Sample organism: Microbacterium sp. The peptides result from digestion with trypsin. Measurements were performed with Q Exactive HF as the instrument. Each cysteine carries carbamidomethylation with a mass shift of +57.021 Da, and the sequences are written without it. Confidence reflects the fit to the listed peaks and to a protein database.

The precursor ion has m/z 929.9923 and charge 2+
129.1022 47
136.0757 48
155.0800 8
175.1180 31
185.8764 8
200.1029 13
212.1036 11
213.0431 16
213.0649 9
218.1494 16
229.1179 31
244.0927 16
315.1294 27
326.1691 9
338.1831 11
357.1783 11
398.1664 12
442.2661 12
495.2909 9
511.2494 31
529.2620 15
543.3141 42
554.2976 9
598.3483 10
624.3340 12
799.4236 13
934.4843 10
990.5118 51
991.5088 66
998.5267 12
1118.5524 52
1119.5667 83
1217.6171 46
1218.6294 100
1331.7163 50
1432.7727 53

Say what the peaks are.
imm Y 136.0757
y1 175.1180
internal-AGA 200.1029
b2 229.1179
internal-DAG 244.0927
internal-DAGA 315.1294
y2 338.1831
b4 357.1783
internal-TLVQ 442.2661
b6-H2O 511.2494
b6 529.2620
b7-H2O 624.3340
y8 990.5118
y9 1118.5524
y10 1217.6171

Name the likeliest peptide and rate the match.
IDAGATLVQGYTAFLYR (85%); or LDAGATLVQGYTAFLYR (10%)
The I/L forms fit the peaks equally well.

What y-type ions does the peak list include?
y1, y2, y8, y9 and y10.

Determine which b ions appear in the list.
b2, b4 and b6.

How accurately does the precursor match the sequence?
The error is +4.1 ppm, given a calculated m/z of 929.9885.

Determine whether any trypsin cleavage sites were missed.
No missed sites.